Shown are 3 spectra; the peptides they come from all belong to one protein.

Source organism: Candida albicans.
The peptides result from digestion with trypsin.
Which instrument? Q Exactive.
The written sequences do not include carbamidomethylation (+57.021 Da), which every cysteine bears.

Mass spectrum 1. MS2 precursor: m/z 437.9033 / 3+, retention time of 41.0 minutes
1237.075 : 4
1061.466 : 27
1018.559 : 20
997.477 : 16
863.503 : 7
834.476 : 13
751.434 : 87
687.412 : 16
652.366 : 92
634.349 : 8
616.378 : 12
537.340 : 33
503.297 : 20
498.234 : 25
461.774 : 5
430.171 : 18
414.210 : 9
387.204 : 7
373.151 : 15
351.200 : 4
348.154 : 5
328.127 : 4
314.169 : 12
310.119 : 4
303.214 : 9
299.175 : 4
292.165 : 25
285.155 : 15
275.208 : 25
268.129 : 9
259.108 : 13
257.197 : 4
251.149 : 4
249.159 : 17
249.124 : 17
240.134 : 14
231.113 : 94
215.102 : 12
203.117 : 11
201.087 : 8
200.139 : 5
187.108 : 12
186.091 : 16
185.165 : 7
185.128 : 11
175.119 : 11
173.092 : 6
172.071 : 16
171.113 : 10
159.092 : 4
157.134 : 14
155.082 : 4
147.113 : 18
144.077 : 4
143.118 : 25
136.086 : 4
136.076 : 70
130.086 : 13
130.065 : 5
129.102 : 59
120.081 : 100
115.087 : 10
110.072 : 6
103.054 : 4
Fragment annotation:
147.11,y1 +K
275.21,y2 +K
537.34,y4 +VY
652.37,y5 +D
751.43,y6 +V
129.10,y1-H2O
130.09,y1-NH3
257.20,y2-H2O
1018.56,y9-NH3
259.11,b2-H2O
373.15,b3-H2O
430.17,b4-H2O
249.12,a2
143.12,internal GL-CO
144.08,internal NG-CO
171.11,internal GL
172.07,internal NG
187.11,internal VD-CO
215.10,internal VD
285.16,internal NGL
292.17,internal YK
314.17,internal VDV
120.08,immonium F
136.08,immonium Y
Possible identities:
- EFNGLVDVYKK: high

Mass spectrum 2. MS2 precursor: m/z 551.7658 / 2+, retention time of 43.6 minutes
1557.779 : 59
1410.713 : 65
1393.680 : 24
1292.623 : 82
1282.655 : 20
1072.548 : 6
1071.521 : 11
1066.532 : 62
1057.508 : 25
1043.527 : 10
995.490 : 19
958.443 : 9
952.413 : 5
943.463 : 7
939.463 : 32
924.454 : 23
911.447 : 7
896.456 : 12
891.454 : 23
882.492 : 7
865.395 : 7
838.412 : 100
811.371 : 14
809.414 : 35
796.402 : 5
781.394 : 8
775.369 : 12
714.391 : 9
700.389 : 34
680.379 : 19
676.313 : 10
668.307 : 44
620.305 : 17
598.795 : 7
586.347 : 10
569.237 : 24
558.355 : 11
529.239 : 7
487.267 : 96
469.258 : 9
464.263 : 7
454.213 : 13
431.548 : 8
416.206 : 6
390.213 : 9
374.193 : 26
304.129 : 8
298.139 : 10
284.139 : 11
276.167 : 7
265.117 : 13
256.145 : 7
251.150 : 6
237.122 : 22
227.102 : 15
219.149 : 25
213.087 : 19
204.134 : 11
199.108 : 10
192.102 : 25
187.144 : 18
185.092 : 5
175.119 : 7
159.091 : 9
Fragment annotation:
454.21,y3 +CFK
569.24,y4 +D
668.31,y5 +V
781.39,y6 +I
838.41,y7 +G
939.46,y8 +T
265.12,b2 +YT
304.13,b3-H2O
237.12,a2
Possible identities:
- YTGIVDCFK: high
Probably mixed in: VHHLVNPDPEAWEEFKTR/4 at m/z 551.78, with y1 175.12, y2 276.17, b3 374.19, b5 586.35, b6 700.39, y6 809.41, y7 995.49, y8 1066.53, y10 1292.62

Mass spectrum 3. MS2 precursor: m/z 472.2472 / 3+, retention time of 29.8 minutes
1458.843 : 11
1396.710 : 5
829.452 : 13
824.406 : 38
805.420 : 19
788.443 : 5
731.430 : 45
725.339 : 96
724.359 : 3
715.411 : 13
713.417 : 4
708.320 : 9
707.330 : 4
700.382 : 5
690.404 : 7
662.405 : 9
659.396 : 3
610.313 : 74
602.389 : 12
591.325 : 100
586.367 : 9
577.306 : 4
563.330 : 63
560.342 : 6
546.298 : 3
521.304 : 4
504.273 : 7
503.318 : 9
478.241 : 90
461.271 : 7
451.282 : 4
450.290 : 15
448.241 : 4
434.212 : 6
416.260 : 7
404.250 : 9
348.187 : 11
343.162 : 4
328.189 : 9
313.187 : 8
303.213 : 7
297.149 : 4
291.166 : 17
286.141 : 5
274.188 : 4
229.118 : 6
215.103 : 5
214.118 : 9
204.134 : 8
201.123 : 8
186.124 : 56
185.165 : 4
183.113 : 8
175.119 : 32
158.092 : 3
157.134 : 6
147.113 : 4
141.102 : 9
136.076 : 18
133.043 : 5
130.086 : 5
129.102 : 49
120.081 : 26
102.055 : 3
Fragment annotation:
175.12,y1 +R
303.21,y2 +K
610.31,y4 +CF
725.34,y5 +D
824.41,y6 +V
478.24,b4
591.33,b5 +I
805.42,b7 +VD
158.09,y1-NH3
297.15,y4-NH3 2+
707.33,y5-H2O
708.32,y5-NH3
563.33,a5
215.10,internal VD
328.19,internal IVD
120.08,immonium F
133.04,immonium C(cam)
136.08,immonium Y
Possible identities:
- RYTGIVDCFKR: high

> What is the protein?
ADP/ATP translocase (PET9, Q5A516).

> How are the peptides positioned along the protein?
RYTGIVDCFKR (49-59), YTGIVDCFK (50-58), EFNGLVDVYKK (152-162).

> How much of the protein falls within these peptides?
Coverage = 22/301 residues = 7%.